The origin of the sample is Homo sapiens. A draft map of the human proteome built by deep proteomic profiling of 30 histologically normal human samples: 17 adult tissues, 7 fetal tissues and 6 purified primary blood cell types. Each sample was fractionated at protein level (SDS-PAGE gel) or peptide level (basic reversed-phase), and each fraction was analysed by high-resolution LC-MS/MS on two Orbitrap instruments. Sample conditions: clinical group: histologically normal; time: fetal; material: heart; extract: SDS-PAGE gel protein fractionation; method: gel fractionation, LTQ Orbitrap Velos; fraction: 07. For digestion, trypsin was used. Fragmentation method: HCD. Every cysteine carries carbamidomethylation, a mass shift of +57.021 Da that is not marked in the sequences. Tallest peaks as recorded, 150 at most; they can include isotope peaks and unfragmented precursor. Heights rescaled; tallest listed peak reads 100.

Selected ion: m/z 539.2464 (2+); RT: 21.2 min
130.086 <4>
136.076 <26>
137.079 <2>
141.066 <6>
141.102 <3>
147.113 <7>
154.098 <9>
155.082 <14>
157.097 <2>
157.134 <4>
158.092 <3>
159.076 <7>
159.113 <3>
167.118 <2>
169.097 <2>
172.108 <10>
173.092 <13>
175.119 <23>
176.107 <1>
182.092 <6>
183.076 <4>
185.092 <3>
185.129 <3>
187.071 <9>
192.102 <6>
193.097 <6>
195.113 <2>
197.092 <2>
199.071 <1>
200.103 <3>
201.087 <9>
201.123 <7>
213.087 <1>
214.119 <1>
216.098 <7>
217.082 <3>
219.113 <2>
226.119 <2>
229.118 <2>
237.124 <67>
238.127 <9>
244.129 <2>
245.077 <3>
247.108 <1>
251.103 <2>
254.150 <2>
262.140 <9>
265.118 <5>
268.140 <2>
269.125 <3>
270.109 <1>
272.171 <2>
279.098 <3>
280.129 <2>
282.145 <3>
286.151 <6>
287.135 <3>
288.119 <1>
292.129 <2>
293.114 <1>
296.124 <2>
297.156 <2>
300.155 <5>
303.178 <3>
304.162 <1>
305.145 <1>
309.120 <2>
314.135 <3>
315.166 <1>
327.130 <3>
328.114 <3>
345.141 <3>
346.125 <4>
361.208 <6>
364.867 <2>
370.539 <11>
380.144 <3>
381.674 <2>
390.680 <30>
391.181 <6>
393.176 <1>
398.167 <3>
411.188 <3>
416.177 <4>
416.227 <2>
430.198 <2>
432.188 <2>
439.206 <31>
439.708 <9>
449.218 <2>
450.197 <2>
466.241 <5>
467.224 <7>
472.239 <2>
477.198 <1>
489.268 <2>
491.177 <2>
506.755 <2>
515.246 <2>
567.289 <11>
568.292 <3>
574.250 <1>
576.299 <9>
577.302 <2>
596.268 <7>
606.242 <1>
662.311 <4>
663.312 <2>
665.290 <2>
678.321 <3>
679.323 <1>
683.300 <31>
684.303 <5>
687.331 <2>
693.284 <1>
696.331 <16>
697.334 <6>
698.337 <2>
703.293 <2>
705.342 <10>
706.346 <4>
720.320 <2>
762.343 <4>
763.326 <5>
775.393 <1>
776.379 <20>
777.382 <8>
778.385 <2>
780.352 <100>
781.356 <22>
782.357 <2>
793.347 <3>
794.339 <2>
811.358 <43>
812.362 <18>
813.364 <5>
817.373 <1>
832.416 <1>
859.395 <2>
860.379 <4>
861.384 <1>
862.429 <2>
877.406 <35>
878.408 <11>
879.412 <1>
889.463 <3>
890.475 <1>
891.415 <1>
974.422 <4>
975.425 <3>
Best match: Q(+0.98)APPSEYER
Reliability: near certain, 99%
PTMs: deamidation on Q1
Formula: C46H68N12O18
Precursor mass error: +0.7 ppm
Cleavages seen: 7 of 8
Source protein: Myosin-binding protein C, cardiac-type (MYBPC3, Q14896)
Location: 327-335
Assignments: 175.119 is y1 +R, 304.162 is y2 +E, 467.224 is y3 +Y, 596.268 is y4 +E, 683.300 is y5 +S, 780.352 is y6 +P, 390.680 is y6^2+, 877.406 is y7 +P, 439.206 is y7^2+, 201.087 is b2 +Q(+0.98)A, 158.092 is y1-NH3, 286.151 is y2-H2O, 287.135 is y2-NH3, 449.218 is y3-H2O, 450.197 is y3-NH3, 665.290 is y5-H2O, 762.343 is y6-H2O, 763.326 is y6-NH3, 381.674 is y6-H2O^2+, 859.395 is y7-H2O, 860.379 is y7-NH3, 430.198 is y7-H2O^2+, 183.076 is b2-H2O, 280.129 is b3-H2O, 173.092 is a2, 141.102 is internal AP-CO, 157.097 is internal PS-CO, 167.118 is internal PP-CO, 169.097 is internal AP, 185.092 is internal PS, 195.113 is internal PP, 199.071 is internal SE-H2O, 217.082 is internal SE, 265.118 is internal EY-CO, 282.145 is internal PPS, 293.114 is internal EY, 296.124 is internal PSE-H2O, 314.135 is internal PSE, 380.144 is internal SEY, 411.188 is internal PPSE, 477.198 is internal PSEY, 574.250 is internal PPSEY, 606.242 is internal PSEYE, 703.293 is internal PPSEYE, 136.076 is immonium Y, 137.079 is immonium Y isotope, 391.181 is y6^2+ isotope, 439.708 is y7^2+ isotope, 684.303 is y5 isotope, 781.356 is y6 isotope, 782.357 is y6 2nd isotope, 861.384 is y7-NH3 isotope, 878.408 is y7 isotope, 879.412 is y7 2nd isotope